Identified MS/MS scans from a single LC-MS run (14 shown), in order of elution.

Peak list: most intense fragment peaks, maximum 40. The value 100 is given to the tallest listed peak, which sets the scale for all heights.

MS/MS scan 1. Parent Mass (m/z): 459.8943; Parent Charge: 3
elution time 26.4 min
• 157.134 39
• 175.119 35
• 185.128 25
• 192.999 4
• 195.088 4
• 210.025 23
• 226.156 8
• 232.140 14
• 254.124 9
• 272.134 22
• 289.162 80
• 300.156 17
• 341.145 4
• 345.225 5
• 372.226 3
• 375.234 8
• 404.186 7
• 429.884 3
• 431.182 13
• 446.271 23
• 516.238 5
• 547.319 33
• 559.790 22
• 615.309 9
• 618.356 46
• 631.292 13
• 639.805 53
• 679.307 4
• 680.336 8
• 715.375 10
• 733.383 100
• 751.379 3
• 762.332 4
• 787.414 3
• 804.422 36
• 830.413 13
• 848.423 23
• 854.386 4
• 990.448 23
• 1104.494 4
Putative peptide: VC(+57.02)NRPAYLDNR - 99%
Ion assignments: 175.12 -> y1, 289.16 -> y2, 404.19 -> y3, 680.34 -> y5, 751.38 -> y6, 848.42 -> y7, 559.79 -> y9^2+, 639.81 -> y10^2+, 272.13 -> y2-NH3, 830.41 -> y7-H2O, 631.29 -> y10-NH3^2+, 431.18 -> int C(+57.02)NR

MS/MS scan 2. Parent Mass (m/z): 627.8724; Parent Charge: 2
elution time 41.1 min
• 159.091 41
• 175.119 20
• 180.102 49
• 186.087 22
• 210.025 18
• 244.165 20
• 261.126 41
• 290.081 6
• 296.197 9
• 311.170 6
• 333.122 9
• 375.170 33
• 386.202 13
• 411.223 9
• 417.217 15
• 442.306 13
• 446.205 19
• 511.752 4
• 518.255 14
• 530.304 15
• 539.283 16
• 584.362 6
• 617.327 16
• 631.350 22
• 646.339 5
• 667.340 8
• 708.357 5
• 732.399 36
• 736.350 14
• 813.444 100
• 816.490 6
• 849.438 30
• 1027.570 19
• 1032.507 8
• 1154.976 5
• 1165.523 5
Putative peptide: KVTLPVVDQQK - 90%
Ion assignments: 518.26 -> y4, 617.33 -> y5, 813.44 -> y7, 1027.57 -> y9, 442.31 -> b4, 386.20 -> y3-NH3, 296.20 -> int PVV, 411.22 -> int PVVD, 539.28 -> int PVVDQ, 667.34 -> int PVVDQQ

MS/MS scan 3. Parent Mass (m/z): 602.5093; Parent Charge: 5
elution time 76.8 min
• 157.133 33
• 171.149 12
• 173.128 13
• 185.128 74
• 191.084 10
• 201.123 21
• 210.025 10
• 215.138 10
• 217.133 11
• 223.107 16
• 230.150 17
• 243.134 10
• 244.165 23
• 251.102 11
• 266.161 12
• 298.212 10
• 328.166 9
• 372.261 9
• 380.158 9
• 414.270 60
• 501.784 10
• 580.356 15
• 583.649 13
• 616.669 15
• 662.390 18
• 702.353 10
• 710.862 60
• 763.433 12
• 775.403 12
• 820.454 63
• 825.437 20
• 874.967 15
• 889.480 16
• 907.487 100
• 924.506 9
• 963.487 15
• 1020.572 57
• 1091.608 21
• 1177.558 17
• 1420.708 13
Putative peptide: YSFVTPFTSMVVTKPQGEDSQVAHKPK - 90%
Ion assignments: 244.17 -> y2, 372.26 -> y3, 580.36 -> y5, 1420.71 -> y13, 710.86 -> y13^2+, 825.44 -> y15^2+, 874.97 -> y16^2+, 583.65 -> y16^3+, 924.51 -> y17^2+, 616.67 -> y17^3+, 251.10 -> b2, 702.35 -> y13-NH3^2+, 380.16 -> b3-H2O, 223.11 -> a2

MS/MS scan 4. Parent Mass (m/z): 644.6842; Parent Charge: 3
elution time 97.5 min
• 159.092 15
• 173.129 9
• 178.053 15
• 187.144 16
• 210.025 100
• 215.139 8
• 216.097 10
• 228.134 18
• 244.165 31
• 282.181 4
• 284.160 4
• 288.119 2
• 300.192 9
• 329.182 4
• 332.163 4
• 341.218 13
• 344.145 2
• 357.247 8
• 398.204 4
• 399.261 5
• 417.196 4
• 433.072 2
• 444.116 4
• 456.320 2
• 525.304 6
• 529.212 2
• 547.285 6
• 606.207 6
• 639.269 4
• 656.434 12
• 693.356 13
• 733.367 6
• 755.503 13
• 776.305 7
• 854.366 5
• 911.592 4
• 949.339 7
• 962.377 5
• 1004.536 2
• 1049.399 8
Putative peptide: VQTSIDEM(+15.99)TGVVSIVLPK - 90%
Ion assignments: 244.17 -> y2, 357.25 -> y3, 456.32 -> y4, 656.43 -> y6, 755.50 -> y7, 911.59 -> y9, 228.13 -> b2, 329.18 -> b3, 398.20 -> b4-H2O, 282.18 -> int VSI-H2O, 300.19 -> int VSI, 399.26 -> int VVSI, 417.20 -> int TSID

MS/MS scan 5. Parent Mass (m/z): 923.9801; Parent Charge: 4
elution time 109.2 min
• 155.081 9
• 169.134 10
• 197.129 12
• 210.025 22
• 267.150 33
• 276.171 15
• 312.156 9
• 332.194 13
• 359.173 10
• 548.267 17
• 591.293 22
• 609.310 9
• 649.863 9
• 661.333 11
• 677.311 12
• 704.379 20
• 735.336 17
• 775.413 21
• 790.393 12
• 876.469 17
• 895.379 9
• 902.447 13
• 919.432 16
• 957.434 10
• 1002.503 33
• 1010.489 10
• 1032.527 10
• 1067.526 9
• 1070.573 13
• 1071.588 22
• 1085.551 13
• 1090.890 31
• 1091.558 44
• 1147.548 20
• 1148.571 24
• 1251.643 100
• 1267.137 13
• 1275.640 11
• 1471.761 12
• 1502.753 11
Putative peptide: FFKPGLPFNLHVYLTDTSGSPVKDIEIESEGQK - 90%
Ion assignments: 332.19 -> y3, 548.27 -> y5, 677.31 -> y6, 790.39 -> y7, 919.43 -> y8, 1032.53 -> y9, 1147.55 -> y10, 1275.64 -> y11, 1471.76 -> y13, 902.45 -> y17^2+, 1010.49 -> y19^2+, 1148.57 -> y21^2+, 1090.89 -> y30^3+, 649.86 -> b11^2+, 267.15 -> a2, 359.17 -> int PFN, 609.31 -> int PFNLH

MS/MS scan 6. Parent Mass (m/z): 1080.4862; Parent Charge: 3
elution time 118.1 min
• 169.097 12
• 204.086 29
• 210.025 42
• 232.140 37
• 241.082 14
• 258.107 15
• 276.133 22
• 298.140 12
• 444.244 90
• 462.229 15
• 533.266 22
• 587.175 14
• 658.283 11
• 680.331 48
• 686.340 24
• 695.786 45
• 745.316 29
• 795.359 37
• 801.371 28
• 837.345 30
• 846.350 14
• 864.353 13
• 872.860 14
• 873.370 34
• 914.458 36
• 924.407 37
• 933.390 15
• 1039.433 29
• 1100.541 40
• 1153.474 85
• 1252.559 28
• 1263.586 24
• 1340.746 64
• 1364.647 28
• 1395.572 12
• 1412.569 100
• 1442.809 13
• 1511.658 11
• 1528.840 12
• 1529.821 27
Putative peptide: SSHDSVTHYDFNVDSAITYWLDNGAPAEK - 90%
Ion assignments: 444.24 -> y4, 686.34 -> y7, 801.37 -> y8, 914.46 -> y9, 1100.54 -> y10, 1263.59 -> y11, 1364.65 -> y12, 695.79 -> b12^2+, 745.32 -> b13^2+, 846.35 -> b15^2+, 837.35 -> b15-H2O^2+, 872.86 -> b16-H2O^2+, 298.14 -> int PAE

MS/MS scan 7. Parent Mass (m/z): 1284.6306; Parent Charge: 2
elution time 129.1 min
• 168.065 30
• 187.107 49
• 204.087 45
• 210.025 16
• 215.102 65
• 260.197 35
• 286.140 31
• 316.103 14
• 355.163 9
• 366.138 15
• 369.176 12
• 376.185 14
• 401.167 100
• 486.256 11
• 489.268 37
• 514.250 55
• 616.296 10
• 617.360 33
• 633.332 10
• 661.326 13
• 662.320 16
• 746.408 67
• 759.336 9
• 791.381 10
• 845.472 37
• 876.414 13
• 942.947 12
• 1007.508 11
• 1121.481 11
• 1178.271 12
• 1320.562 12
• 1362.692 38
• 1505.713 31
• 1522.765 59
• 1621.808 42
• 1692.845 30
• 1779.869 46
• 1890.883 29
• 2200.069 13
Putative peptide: DVADLFQSAVC(+57.02)SSETLVEKNDLK - 99%
Ion assignments: 260.20 -> y2, 489.27 -> y4, 617.36 -> y5, 746.41 -> y6, 845.47 -> y7, 1362.69 -> y12, 1621.81 -> y14, 1692.85 -> y15, 1779.87 -> y16, 215.10 -> b2, 286.14 -> b3, 401.17 -> b4, 514.25 -> b5, 661.33 -> b6, 876.41 -> b8, 1505.71 -> y13-NH3, 187.11 -> a2, 486.26 -> a5, 376.19 -> int DLF

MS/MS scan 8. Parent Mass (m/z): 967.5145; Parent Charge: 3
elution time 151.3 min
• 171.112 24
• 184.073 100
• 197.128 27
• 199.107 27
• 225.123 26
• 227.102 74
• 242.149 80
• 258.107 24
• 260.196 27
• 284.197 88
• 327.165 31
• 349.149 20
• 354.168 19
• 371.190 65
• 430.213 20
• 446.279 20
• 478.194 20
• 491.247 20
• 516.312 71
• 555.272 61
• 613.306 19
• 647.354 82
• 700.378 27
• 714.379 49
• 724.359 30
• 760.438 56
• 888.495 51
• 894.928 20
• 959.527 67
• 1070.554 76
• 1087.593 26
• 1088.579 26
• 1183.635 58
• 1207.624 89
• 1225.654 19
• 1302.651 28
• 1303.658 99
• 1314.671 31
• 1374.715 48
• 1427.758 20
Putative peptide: LKTLEDPWSIMLVASEQAQLMANLAK - 99%
Ion assignments: 516.31 -> y5, 647.35 -> y6, 760.44 -> y7, 888.50 -> y8, 959.53 -> y9, 1087.59 -> y10, 1303.66 -> y12, 1374.72 -> y13, 700.38 -> b6, 1070.55 -> b9, 1183.64 -> b10, 1314.67 -> b11, 1427.76 -> b12, 714.38 -> b12^2+, 171.11 -> int VA, 242.15 -> int QL, 258.11 -> int EQ, 284.20 -> int LVA, 430.21 -> int LMAN

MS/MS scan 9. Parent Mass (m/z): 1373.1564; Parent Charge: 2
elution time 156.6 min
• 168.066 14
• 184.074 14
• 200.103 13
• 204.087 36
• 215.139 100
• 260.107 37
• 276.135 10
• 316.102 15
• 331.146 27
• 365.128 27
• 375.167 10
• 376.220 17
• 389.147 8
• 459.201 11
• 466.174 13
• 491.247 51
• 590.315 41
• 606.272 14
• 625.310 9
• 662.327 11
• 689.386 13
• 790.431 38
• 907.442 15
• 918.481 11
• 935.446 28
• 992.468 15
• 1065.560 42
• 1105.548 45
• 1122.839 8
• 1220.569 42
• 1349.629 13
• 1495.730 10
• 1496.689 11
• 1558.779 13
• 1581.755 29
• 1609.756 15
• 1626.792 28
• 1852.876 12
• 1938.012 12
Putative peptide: NYREVC(+57.02)LGIDEFINQITTFGC(+57.02)PV - 90%
Ion assignments: 215.14 -> y2, 375.17 -> y3, 662.33 -> b5, 935.45 -> b7, 992.47 -> b8, 1105.55 -> b9, 1220.57 -> b10, 1349.63 -> b11, 1496.69 -> b12, 1609.76 -> b13, 260.11 -> b2-H2O, 907.44 -> a7, 331.15 -> int C(+57.02)LG, 365.13 -> int FGC(+57.02), 389.15 -> int EVC(+57.02), 466.17 -> int TFGC(+57.02)

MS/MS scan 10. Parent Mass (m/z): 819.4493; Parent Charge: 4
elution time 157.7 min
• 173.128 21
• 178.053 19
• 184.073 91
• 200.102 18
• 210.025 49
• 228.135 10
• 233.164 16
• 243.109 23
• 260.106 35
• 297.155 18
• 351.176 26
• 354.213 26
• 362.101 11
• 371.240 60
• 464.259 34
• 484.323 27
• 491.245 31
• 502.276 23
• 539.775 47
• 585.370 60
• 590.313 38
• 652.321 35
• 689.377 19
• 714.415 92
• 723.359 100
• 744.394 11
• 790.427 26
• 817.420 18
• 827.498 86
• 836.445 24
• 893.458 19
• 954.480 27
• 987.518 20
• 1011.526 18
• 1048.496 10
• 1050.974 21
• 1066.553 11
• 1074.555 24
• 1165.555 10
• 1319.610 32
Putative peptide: FLLNQQIC(+57.02)PAMNHAGLVLINSLLETIPVR - 90%
Ion assignments: 371.24 -> y3, 484.32 -> y4, 585.37 -> y5, 714.42 -> y6, 827.50 -> y7, 744.39 -> b6, 954.48 -> b17^2+, 354.21 -> y3-NH3, 233.16 -> a2

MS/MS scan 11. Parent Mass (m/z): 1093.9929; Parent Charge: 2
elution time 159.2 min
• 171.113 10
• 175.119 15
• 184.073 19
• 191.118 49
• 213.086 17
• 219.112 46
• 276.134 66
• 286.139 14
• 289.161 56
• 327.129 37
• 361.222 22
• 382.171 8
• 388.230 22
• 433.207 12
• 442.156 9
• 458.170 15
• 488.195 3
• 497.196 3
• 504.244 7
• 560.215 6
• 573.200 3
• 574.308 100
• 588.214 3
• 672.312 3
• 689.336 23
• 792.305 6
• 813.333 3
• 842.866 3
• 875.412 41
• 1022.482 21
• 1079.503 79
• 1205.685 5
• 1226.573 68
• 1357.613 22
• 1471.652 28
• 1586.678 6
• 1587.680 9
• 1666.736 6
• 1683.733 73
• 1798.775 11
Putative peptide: AFGIDPDNMFGFWDWVGGR - 99%
Ion assignments: 175.12 -> y1, 289.16 -> y3, 388.23 -> y4, 574.31 -> y5, 689.34 -> y6, 875.41 -> y7, 1022.48 -> y8, 1079.50 -> y9, 1226.57 -> y10, 1357.61 -> y11, 1471.65 -> y12, 1586.68 -> y13, 1683.73 -> y14, 1798.78 -> y15, 219.11 -> b2, 276.13 -> b3, 504.24 -> b5, 672.31 -> y6-NH3, 813.33 -> b8-NH3, 191.12 -> a2, 171.11 -> int GI, 213.09 -> int DP, 286.14 -> int GID, 327.13 -> int PDN, 433.21 -> int FGID, 442.16 -> int DPDN, 458.17 -> int PDNM, 488.20 -> int WDW, 1587.68 -> y13 13C

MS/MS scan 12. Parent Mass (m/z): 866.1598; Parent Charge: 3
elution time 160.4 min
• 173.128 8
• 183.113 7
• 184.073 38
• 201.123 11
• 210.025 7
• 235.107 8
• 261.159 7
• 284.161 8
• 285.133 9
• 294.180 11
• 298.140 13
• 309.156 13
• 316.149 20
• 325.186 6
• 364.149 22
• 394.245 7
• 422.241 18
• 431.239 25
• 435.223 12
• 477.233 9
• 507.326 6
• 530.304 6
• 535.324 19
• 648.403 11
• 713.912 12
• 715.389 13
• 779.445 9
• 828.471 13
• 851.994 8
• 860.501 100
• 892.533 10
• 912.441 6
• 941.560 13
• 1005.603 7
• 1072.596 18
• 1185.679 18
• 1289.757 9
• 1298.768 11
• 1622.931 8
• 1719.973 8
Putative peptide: VTDFLTSLPPNLLLMLINAVHFK - 99%
Ion assignments: 294.18 -> y2, 431.24 -> y3, 530.30 -> y4, 715.39 -> y6, 828.47 -> y7, 941.56 -> y8, 1072.60 -> y9, 1185.68 -> y10, 1298.77 -> y11, 1622.93 -> y14, 860.50 -> y15^2+, 201.12 -> b2, 316.15 -> b3, 851.99 -> y15-NH3^2+, 183.11 -> b2-H2O, 298.14 -> b3-H2O, 173.13 -> a2, 261.16 -> int FL, 285.13 -> int HF, 309.16 -> int PPN, 325.19 -> int PNL, 364.15 -> int TDF, 422.24 -> int LPPN, 477.23 -> int TDFL, 535.32 -> int PPNLL, 648.40 -> int PPNLLL

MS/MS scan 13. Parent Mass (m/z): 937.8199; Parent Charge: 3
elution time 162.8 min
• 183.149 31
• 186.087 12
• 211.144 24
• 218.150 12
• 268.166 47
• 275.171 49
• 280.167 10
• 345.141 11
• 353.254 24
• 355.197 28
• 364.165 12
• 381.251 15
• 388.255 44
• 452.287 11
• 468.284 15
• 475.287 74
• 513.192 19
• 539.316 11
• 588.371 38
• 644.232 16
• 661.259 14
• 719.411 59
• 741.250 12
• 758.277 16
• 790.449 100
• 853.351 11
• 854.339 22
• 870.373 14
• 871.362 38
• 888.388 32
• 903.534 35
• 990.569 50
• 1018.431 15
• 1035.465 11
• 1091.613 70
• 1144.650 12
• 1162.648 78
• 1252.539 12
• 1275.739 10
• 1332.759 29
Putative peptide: ANTENMNIFFSPLGIATSLAMLSLGAK - 99%
Ion assignments: 218.15 -> y2, 275.17 -> y3, 388.26 -> y4, 475.29 -> y5, 588.37 -> y6, 719.41 -> y7, 790.45 -> y8, 903.53 -> y9, 990.57 -> y10, 1091.61 -> y11, 1162.65 -> y12, 1275.74 -> y13, 1332.76 -> y14, 186.09 -> b2, 661.26 -> b6, 888.39 -> b8, 1035.47 -> b9, 1144.65 -> y12-H2O, 513.19 -> b5-NH3, 644.23 -> b6-NH3, 758.28 -> b7-NH3, 870.37 -> b8-H2O, 871.36 -> b8-NH3, 1018.43 -> b9-NH3, 1252.54 -> b11-NH3, 183.15 -> int PL-CO, 211.14 -> int PL, 268.17 -> int PLG, 345.14 -> int NTE, 355.20 -> int SPLG, 381.25 -> int PLGI, 452.29 -> int PLGIA

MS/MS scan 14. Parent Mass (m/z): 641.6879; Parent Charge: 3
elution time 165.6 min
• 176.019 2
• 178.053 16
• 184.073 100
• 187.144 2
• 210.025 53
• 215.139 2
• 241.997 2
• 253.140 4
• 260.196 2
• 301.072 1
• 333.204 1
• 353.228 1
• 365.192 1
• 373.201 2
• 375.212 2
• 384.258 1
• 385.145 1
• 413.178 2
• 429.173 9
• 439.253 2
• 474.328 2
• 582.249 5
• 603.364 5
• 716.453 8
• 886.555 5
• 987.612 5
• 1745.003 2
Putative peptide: FSNLMETITGIIETLIK - 90%
Ion assignments: 260.20 -> y2, 187.14 -> y3^2+, 474.33 -> y4, 603.36 -> y5, 716.45 -> y6, 886.56 -> y8, 987.61 -> y9

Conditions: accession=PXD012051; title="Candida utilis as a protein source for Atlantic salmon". Origin (species): Salmo salar. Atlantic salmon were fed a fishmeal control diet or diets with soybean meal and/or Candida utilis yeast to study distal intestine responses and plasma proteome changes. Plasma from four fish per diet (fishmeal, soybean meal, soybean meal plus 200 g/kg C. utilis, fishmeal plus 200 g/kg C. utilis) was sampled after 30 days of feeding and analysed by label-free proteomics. The digest was prepared with trypsin. Data acquired on Q Exactive.